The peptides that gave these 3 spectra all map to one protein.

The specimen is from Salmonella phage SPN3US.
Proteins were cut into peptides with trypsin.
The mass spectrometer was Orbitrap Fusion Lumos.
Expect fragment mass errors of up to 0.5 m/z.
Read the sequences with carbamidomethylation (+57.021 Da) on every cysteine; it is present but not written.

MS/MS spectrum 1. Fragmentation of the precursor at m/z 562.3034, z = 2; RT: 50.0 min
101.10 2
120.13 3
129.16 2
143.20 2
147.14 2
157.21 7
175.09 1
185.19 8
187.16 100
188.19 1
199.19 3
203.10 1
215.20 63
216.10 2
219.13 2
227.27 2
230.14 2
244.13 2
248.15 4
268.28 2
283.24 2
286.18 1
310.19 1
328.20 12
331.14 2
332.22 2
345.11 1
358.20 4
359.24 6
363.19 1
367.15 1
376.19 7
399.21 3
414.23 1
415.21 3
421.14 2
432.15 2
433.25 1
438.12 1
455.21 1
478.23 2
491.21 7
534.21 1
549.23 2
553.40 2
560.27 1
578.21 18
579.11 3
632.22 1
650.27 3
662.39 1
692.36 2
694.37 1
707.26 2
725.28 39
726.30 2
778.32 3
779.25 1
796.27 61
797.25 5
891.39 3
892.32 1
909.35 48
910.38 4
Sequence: TLIAFSDQTK, 0.99
Annotation:
101.10 2 ?
120.13 3 imm F
129.16 2 y_1-H2O+
143.20 2 ?
147.14 2 y_1+
157.21 7 ?
175.09 1 ?
185.19 8 ?
187.16 100 a_2+
188.19 1 ?
199.19 3 ?
203.10 1 ?
215.20 63 b_2+
216.10 2 ?
219.13 2 ?
227.27 2 ?
230.14 2 y_2-H2O+
244.13 2 ?
248.15 4 y_2+
268.28 2 ?
283.24 2 ?
286.18 1 ?
310.19 1 ?
328.20 12 b_3+
331.14 2 ?
332.22 2 ?
345.11 1 ?
358.20 4 y_3-H2O+
359.24 6 y_3-NH3+
363.19 1 ?
367.15 1 ?
376.19 7 y_3+
399.21 3 b_4+
414.23 1 ?
415.21 3 ?
421.14 2 ?
432.15 2 ?
433.25 1 ?
438.12 1 ?
455.21 1 ?
478.23 2 ?
491.21 7 y_4+
534.21 1 ?
549.23 2 ?
553.40 2 ?
560.27 1 ?
578.21 18 y_5+
579.11 3 y_5+ M+1
632.22 1 ?
650.27 3 ?
662.39 1 ?
692.36 2 ?
694.37 1 ?
707.26 2 y_6-H2O+
725.28 39 y_6+
726.30 2 y_6+ M+1
778.32 3 y_7-H2O+
779.25 1 y_7-H2O+ M+1
796.27 61 y_7+
797.25 5 y_7+ M+1
891.39 3 y_8-H2O+
892.32 1 y_8-H2O+ M+1
909.35 48 y_8+
910.38 4 y_8+ M+1

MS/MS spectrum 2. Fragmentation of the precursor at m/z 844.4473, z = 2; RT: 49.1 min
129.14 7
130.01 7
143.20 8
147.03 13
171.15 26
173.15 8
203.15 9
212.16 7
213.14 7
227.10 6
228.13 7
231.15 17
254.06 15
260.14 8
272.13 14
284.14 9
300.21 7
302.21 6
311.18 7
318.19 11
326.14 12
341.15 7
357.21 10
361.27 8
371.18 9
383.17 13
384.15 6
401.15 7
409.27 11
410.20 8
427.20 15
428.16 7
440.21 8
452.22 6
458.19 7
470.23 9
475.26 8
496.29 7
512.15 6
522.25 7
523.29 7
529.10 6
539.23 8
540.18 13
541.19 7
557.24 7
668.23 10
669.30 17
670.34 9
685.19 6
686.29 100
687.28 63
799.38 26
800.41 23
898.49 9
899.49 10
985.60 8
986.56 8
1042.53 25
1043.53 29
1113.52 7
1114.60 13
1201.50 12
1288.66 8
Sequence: VATESSAGSVLPNNTLK, 0.99
Annotation:
129.14 7 y_1-H2O+
130.01 7 y_1-NH3+
143.20 8 a_2+
147.03 13 y_1+
171.15 26 b_2+
173.15 8 ?
203.15 9 ?
212.16 7 ?
213.14 7 ?
227.10 6 ?
228.13 7 ?
231.15 17 ?
254.06 15 b_3-H2O+
260.14 8 y_2+
272.13 14 b_3+
284.14 9 ?
300.21 7 ?
302.21 6 ?
311.18 7 ?
318.19 11 ?
326.14 12 ?
341.15 7 ?
357.21 10 ?
361.27 8 y_3+
371.18 9 ?
383.17 13 b_4-H2O+
384.15 6 ?
401.15 7 b_4+
409.27 11 ?
410.20 8 ?
427.20 15 ?
428.16 7 ?
440.21 8 ?
452.22 6 ?
458.19 7 y_4-NH3+
470.23 9 b_5-H2O+
475.26 8 y_4+
496.29 7 ?
512.15 6 ?
522.25 7 ?
523.29 7 ?
529.10 6 ?
539.23 8 ?
540.18 13 ?
541.19 7 ?
557.24 7 ?
668.23 10 y_6-H2O+
669.30 17 y_6-NH3+
670.34 9 y_6-NH3+ M+1
685.19 6 b_8-H2O+
686.29 100 y_6+
687.28 63 ?
799.38 26 y_7+
800.41 23 ?
898.49 9 y_8+
899.49 10 ?
985.60 8 y_9+
986.56 8 ?
1042.53 25 y_10+
1043.53 29 ?
1113.52 7 y_11+
1114.60 13 ?
1201.50 12 ?
1288.66 8 ?

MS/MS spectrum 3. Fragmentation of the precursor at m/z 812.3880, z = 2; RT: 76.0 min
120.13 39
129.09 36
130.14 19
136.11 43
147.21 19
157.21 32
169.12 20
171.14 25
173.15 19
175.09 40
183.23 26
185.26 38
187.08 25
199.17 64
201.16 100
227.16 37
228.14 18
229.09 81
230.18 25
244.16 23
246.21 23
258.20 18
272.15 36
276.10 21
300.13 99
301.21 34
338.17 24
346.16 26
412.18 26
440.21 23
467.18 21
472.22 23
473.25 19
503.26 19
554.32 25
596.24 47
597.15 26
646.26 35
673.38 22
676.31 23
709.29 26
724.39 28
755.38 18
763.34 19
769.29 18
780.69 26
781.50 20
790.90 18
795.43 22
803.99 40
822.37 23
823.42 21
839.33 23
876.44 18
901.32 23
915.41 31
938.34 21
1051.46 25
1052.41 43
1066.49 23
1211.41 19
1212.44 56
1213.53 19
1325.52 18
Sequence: DIALCNDLIEEYR, 0.99
Annotation:
120.13 39 ?
129.09 36 ?
130.14 19 ?
136.11 43 imm Y
147.21 19 ?
157.21 32 ?
169.12 20 ?
171.14 25 ?
173.15 19 ?
175.09 40 y_1+
183.23 26 ?
185.26 38 ?
187.08 25 ?
199.17 64 ?
201.16 100 a_2+
227.16 37 ?
228.14 18 ?
229.09 81 b_2+
230.18 25 ?
244.16 23 ?
246.21 23 ?
258.20 18 ?
272.15 36 a_3+
276.10 21 ?
300.13 99 b_3+
301.21 34 ?
338.17 24 y_2+
346.16 26 ?
412.18 26 y_6++
440.21 23 ?
467.18 21 y_3+
472.22 23 ?
473.25 19 ?
503.26 19 ?
554.32 25 ?
596.24 47 y_4+
597.15 26 ?
646.26 35 ?
673.38 22 ?
676.31 23 ?
709.29 26 y_5+
724.39 28 ?
755.38 18 ?
763.34 19 ?
769.29 18 ?
780.69 26 ?
781.50 20 ?
790.90 18 ?
795.43 22 ?
803.99 40 ?
822.37 23 y_6+
823.42 21 ?
839.33 23 ?
876.44 18 ?
901.32 23 ?
915.41 31 b_8+
938.34 21 ?
1051.46 25 y_8+
1052.41 43 ?
1066.49 23 ?
1211.41 19 y_9+
1212.44 56 ?
1213.53 19 ?
1325.52 18 ?

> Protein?
Putative virion structural protein 4 (SPN3US_0050, G5DEE3).

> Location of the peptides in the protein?
VATESSAGSVLPNNTLK (142-158), TLIAFSDQTK (203-212), DIALCNDLIEEYR (231-243).

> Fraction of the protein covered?
11% of the sequence (40 out of 372 residues).